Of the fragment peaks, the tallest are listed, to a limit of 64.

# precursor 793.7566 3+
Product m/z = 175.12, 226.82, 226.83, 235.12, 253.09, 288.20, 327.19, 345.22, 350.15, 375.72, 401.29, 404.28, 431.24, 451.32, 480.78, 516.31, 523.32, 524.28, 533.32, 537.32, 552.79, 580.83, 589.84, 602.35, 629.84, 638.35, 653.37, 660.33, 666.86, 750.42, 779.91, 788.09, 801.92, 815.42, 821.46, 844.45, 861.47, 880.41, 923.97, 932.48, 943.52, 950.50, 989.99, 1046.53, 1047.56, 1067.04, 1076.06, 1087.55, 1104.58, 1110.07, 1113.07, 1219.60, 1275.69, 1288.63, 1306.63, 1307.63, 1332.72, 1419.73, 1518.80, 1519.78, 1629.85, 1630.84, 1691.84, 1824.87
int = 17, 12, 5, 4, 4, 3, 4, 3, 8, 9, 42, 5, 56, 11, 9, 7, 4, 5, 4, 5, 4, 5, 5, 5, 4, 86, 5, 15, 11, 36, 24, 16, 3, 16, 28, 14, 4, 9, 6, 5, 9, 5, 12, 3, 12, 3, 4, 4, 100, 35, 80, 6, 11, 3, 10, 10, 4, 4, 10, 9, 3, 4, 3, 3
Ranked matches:
1. (+304.21)-VERGDVISDGPEAPHDILR - 0.99
Mods: a TMTpro tag on the N-terminus | Formula: C96[13C]7H168N28[15N]2O34 | Mass error: -1.5 ppm | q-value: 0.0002 | Order not shown by the fragments: G4-D5
Peaks accounted for: {"175.12": "y1", "288.20": "y2", "401.29": "y3", "516.31": "y4", "653.37": "y5", "327.19": "y5(2+)", "750.42": "y6", "375.72": "y6(2+)", "821.46": "y7", "950.50": "y8", "1047.56": "y9", "524.28": "y9(2+)", "1104.58": "y10", "552.79": "y10(2+)", "1219.60": "y11", "1306.63": "y12", "1419.73": "y13", "1518.80": "y14", "923.97": "y17(2+)", "404.28": "b1", "533.32": "b2", "345.22": "b3(2+)", "861.47": "b5", "431.24": "b5(2+)", "480.78": "b6(2+)", "537.32": "b7(2+)", "580.83": "b8(2+)", "1275.69": "b9", "638.35": "b9(2+)", "1332.72": "b10", "666.86": "b10(2+)", "779.91": "b12(2+)", "1629.85": "b13", "815.42": "b13(2+)", "932.48": "b15(2+)", "989.99": "b16(2+)", "1046.53": "b17(2+)", "1087.55": "y10-NH3", "1288.63": "y12-H2O", "844.45": "b5-NH3", "943.52": "b6-NH3", "788.09": "precursor-NH3(3+)", "235.12": "int. PH", "253.09": "int. HD", "350.15": "int. PHD", "1307.63": "y12 isotope", "1630.84": "b13 isotope"}

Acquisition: The enzyme used for digestion was trypsin. For these measurements the instrument was Orbitrap Fusion Lumos.